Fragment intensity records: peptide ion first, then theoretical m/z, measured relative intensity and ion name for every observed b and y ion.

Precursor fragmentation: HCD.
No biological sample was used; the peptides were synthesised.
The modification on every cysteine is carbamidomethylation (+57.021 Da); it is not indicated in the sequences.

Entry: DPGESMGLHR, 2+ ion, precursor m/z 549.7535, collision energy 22
175.119 3 <y1>
270.108 2 <b3>
312.178 2 <y2>
399.151 4 <b4>
443.714 7 <y8^2>
482.283 4 <y4>
492.240 100 <y9^2>
613.324 3 <y5>
700.356 13 <y6>
886.420 7 <y8>

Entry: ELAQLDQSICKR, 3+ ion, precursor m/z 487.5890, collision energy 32
175.119 58 <y1>
243.134 24 <b2>
303.214 15 <y2>
314.171 5 <b3>
332.184 9 <y5^2>
396.213 35 <y6^2>
453.727 63 <y7^2>
463.245 69 <y3>
510.269 100 <y8^2>
574.298 21 <y9^2>
576.329 39 <y4>
609.817 58 <y10^2>
663.361 88 <y5>
791.419 56 <y6>
906.446 65 <y7>
1019.530 38 <y8>

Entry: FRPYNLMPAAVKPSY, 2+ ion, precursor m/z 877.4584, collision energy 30
182.081 3 <y1>
269.113 15 <y2>
304.177 7 <b2>
366.166 100 <y3>
461.734 5 <b7^2>
494.261 30 <y4>
510.260 8 <b8^2>
545.779 8 <b9^2>
564.293 1 <b4>
581.297 10 <b10^2>
593.329 3 <y5>
630.832 2 <b11^2>
678.336 3 <b5>
694.879 2 <b12^2>
735.404 1 <y7>
743.405 22 <b13^2>
786.921 4 <b14^2>
791.420 9 <b6>
832.456 8 <y8>
922.460 40 <b7>
1090.550 9 <b9>
1161.587 34 <b10>
1260.656 66 <b11>
1388.751 75 <b12>
1450.740 3 <y13>

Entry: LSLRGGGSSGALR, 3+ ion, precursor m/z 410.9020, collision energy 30
175.119 11 <y1>
201.123 12 <b2>
288.203 4 <y2>
359.240 3 <y3>
408.222 3 <b9^2>
416.262 9 <y4>
503.294 7 <y5>
515.791 28 <y11^2>
559.307 100 <y12^2>
641.373 4 <b7>
728.405 3 <b8>
761.390 4 <y9>

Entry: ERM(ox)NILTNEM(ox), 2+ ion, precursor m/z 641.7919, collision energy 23
166.053 53 <y1>
286.151 3 <b2>
295.096 31 <y2>
330.660 1 <b5^2>
387.202 1 <b6^2>
409.139 39 <y3>
433.186 2 <b3>
437.726 1 <b7^2>
494.748 3 <b8^2>
510.186 67 <y4>
547.229 6 <b4>
559.269 21 <b9^2>
623.271 47 <y5>
660.313 72 <b5>
736.355 3 <y6>
773.397 100 <b6>
850.398 1 <y7>
874.445 50 <b7>
988.488 37 <b8>
997.433 2 <y8>
1117.531 44 <b9>

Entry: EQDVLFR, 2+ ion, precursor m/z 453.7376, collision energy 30
175.119 22 <y1>
258.108 4 <b2>
267.674 1 <y4^2>
322.187 53 <y2>
373.135 1 <b3>
389.216 1 <y6^2>
435.271 100 <y3>
472.204 1 <b4>
534.340 29 <y4>
649.367 86 <y5>
777.425 3 <y6>

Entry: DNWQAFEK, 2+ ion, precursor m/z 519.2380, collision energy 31
147.113 39 <y1>
230.077 46 <b2>
276.155 35 <y2>
404.703 10 <y6^2>
416.156 19 <b3>
423.224 42 <y3>
494.261 100 <y4>
544.215 2 <b4>
615.252 5 <b5>
622.320 54 <y5>
808.399 87 <y6>
891.363 2 <b7>

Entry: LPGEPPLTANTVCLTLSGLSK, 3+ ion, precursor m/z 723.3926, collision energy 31
211.144 11 <b2>
397.208 34 <b4>
404.250 17 <y4>
489.768 15 <y9^2>
491.282 34 <y5>
591.314 17 <b6>
604.366 23 <y6>
704.398 23 <b7>
705.414 58 <y7>
805.445 23 <b8>
818.498 27 <y8>
876.483 23 <b9>
886.485 10 <y17^2>
978.529 100 <y9>
979.517 34 <y19^2>
990.525 19 <b10>
1077.597 17 <y10>
1091.573 21 <b11>

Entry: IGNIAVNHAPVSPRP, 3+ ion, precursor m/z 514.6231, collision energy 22
116.071 1 <y1>
171.113 16 <b2>
228.632 1 <y4^2>
285.156 26 <b3>
326.692 13 <y6^2>
362.211 2 <y7^2>
369.224 2 <y3>
398.240 13 <b4>
410.227 5 <b8^2>
430.741 3 <y8^2>
445.746 15 <b9^2>
456.257 4 <y4>
469.277 4 <b5>
487.762 10 <y9^2>
494.272 1 <b10^2>
537.296 23 <y10^2>
543.806 1 <b11^2>
555.325 2 <y5>
568.345 1 <b6>
572.815 100 <y11^2>
587.322 1 <b12^2>
629.357 22 <y12^2>
652.378 28 <y6>
682.388 1 <b7>
686.378 33 <y13^2>
714.889 67 <y14^2>
723.415 3 <y7>
819.447 1 <b8>
860.474 1 <y8>
890.484 2 <b9>
974.517 1 <y9>
1073.585 1 <y10>

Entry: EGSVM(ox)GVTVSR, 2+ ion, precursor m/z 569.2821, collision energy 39
175.119 16 <y1>
187.071 6 <b2>
262.151 16 <y2>
274.103 11 <b3>
361.219 11 <y3>
383.200 3 <y7^2>
462.267 52 <y4>
561.336 13 <y5>
618.357 100 <y6>
765.392 25 <y7>
864.461 2 <y8>
951.493 1 <y9>

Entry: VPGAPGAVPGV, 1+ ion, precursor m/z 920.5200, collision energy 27
175.108 1 <y2>
197.128 1 <b2>
254.150 1 <b3>
272.160 12 <y3>
325.187 34 <b4>
371.229 4 <y4>
422.240 2 <b5>
479.261 3 <b6>
550.298 42 <b7>
596.340 28 <y7>
649.367 100 <b8>
667.377 1 <y8>
724.399 1 <y9>
746.420 1 <b9>
803.441 1 <b10>
821.452 5 <y10>

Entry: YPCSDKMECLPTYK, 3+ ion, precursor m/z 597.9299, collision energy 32
147.113 56 <y1>
261.123 17 <b2>
310.176 38 <y2>
391.199 4 <y6^2>
411.224 14 <y3>
508.186 7 <b4>
508.277 100 <y4>
585.288 11 <y9^2>
621.361 14 <y5>
623.213 7 <b5>
686.318 42 <y11^2>
741.807 4 <b12^2>
751.308 11 <b6>
766.333 88 <y12^2>
781.391 30 <y6>
814.859 63 <y13^2>
910.434 32 <y7>
1041.474 26 <y8>
1169.569 4 <y9>
1371.628 5 <y11>

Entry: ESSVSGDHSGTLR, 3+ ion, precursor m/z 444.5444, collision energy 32
175.119 10 <y1>
217.082 3 <b2>
335.685 25 <y6^2>
393.199 5 <y7^2>
421.709 10 <y8^2>
446.272 11 <y4>
465.225 100 <y9^2>
514.760 7 <y10^2>
533.304 26 <y5>
558.276 8 <y11^2>
670.363 5 <y6>
842.411 5 <y8>
929.444 10 <y9>